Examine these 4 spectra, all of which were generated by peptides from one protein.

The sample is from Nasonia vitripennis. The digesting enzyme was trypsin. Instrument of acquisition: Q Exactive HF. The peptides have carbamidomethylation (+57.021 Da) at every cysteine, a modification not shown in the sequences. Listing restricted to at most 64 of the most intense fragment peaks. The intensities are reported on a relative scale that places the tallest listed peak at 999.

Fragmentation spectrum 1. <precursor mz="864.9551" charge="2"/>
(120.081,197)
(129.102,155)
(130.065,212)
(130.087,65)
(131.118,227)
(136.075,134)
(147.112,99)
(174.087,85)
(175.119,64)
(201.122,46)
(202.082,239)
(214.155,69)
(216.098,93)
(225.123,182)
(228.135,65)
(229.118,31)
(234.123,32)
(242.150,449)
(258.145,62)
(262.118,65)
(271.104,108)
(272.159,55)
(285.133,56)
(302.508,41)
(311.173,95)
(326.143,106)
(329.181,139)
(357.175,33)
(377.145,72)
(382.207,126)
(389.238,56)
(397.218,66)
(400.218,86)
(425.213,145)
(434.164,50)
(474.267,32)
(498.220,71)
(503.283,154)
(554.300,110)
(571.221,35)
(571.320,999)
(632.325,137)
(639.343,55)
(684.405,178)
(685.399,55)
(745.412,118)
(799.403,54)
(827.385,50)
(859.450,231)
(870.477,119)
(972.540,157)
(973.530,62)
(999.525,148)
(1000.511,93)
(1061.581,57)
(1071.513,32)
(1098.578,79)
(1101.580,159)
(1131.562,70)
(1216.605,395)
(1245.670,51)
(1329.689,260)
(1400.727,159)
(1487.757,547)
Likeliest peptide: IQSALDELNLENLEK
Reliability: 99%
Ions assigned: 1487.757 = y13+, 242.150 = b2+, 1216.605 = y10+, 1329.689 = y11+, 859.450 = y7+, 225.123 = b2-NH3+, 1101.580 = y9+, 1400.727 = y12+, 972.540 = y8+, 129.102 = y1-H2O+, 503.283 = y4+, 329.181 = b3+, 632.325 = y5+, 382.207 = b4-H2O+, 745.412 = y6+, 147.112 = y1+, 311.173 = b3-H2O+, 216.098 = internal QS, 400.218 = b4+, 214.155 = a2+, 130.087 = y1-NH3+, 228.135 = internal LN, 258.145 = y2-H2O+, 389.238 = y3+, 272.159 = internal SAL, 799.403 = y14-H2O++, 201.122 = internal LD-CO, 357.175 = internal ELN, 229.118 = internal LD

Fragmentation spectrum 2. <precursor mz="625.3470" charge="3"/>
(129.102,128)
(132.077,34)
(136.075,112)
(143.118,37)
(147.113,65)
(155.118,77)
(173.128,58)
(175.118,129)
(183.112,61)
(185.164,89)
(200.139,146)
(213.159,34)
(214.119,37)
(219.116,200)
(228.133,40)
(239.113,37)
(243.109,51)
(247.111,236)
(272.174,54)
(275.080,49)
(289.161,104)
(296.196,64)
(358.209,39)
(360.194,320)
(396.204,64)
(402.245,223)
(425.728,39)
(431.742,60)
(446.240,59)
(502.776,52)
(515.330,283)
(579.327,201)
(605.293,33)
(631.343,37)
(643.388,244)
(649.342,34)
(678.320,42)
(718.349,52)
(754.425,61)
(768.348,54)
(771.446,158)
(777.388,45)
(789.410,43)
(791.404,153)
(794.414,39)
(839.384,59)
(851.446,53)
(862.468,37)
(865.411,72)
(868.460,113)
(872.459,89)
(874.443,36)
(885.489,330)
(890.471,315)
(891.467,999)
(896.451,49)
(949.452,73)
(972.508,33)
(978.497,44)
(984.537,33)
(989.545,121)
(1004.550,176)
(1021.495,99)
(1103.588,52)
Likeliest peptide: LVQHTPDVVNQQLLNR
Reliability: 99%
Ions assigned: 885.489 = y7+, 890.471 = b8+, 515.330 = y4+, 643.388 = y5+, 402.245 = y3+, 579.327 = b5+, 771.446 = y6+, 791.404 = b7+, 200.139 = internal VQ-CO, 175.118 = y1+, 989.545 = b9+, 868.460 = y7-NH3+, 289.161 = y2+, 872.459 = b8-H2O+, 185.164 = a2+, 396.204 = b7++, 754.425 = y6-NH3+, 1103.588 = b10+, 243.109 = internal NQ, 228.133 = internal VQ, 214.119 = internal VN, 239.113 = internal HT, 213.159 = b2+, 972.508 = b9-NH3+
Looks chimeric with: M(ox)VLPYNTQIR, 2+, precursor 625.83. Ions: 247.111 = b2+, 360.194 = b3+, 794.414 = y6+, 891.467 = y7+, 1004.550 = y8+

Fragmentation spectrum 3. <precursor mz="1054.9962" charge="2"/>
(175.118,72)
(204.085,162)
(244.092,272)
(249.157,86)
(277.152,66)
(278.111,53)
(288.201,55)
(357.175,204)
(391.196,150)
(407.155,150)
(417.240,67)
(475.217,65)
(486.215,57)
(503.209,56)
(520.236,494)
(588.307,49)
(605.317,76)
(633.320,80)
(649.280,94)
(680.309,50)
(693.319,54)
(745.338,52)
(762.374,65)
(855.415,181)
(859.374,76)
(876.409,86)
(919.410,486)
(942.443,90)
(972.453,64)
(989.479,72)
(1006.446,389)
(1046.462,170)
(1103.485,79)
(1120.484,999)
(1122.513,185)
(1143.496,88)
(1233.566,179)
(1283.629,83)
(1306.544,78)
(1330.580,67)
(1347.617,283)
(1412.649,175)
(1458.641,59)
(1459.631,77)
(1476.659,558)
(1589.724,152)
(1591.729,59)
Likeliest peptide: LYNEIENINSPEM(ox)EELR
Reliability: 99%
Ions assigned: 1120.484 = y9+, 1476.659 = y12+, 520.236 = b4+, 919.410 = y7+, 1006.446 = y8+, 1347.617 = y11+, 244.092 = internal NE, 357.175 = internal NEI, 855.415 = y7-CH4SO+, 1233.566 = y10+, 1412.649 = y12-CH4SO+, 1046.462 = prec-NH3++, 1589.724 = y13+, 407.155 = internal YNE, 391.196 = b3+, 942.443 = y8-CH4SO+, 876.409 = b7+, 249.157 = a2+, 633.320 = b5+, 1459.631 = y12-NH3+, 859.374 = b7-NH3+, 175.118 = y1+, 989.479 = b8+, 417.240 = y3+, 1330.580 = y11-NH3+, 277.152 = b2+, 762.374 = b6+, 972.453 = b8-NH3+, 1458.641 = y12-H2O+, 486.215 = internal NEIE, 503.209 = b4-NH3+, 288.201 = y2+, 693.319 = y5+, 278.111 = internal YN, 745.338 = b6-NH3+

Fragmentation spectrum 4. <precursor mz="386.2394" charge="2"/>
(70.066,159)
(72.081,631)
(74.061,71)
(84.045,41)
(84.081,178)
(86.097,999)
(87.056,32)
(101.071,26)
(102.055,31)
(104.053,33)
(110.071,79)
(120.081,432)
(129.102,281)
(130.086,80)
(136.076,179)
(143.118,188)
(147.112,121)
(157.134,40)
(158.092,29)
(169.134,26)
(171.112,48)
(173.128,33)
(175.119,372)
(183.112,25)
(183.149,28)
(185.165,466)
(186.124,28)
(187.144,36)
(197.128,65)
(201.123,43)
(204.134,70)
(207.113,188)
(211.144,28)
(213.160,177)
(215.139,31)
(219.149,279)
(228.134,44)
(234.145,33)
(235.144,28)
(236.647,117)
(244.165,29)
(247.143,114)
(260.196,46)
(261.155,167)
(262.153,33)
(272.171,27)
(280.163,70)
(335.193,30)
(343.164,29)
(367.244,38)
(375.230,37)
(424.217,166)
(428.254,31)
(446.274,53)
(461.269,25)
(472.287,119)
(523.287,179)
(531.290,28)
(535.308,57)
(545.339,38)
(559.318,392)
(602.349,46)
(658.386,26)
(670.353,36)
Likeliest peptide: LVSPISR
Reliability: 99%
Ions assigned: 86.097 = imm L/I, 72.081 = imm V, 185.165 = a2+, 559.318 = y5+, 175.119 = y1+, 213.160 = b2+, 70.066 = imm P, 472.287 = y4+, 236.647 = y4++, 280.163 = y5++, 228.134 = y4-NH3++, 201.123 = internal IS, 375.230 = y3+, 262.153 = y2+, 173.128 = internal IS-CO, 158.092 = y1-NH3+, 211.144 = internal PI, 183.149 = internal PI-CO, 658.386 = y6+, 183.112 = internal IS-H2O
Looks chimeric with: VFVYGGK, 2+, precursor 385.22. Ions: 147.112 = y1+, 204.134 = y2+, 247.143 = b2+, 261.155 = y3+, 424.217 = y4+, 523.287 = y5+, 670.353 = y6+

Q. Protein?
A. Vitellogenin domain-containing protein (A0A7M7G6M5).

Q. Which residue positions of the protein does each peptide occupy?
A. LVQHTPDVVNQQLLNR (355-370), IQSALDELNLENLEK (371-385), LYNEIENINSPEMEELR (386-402), LVSPISR (1249-1255).

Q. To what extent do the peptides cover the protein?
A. Coverage = 55/1448 residues = 4%.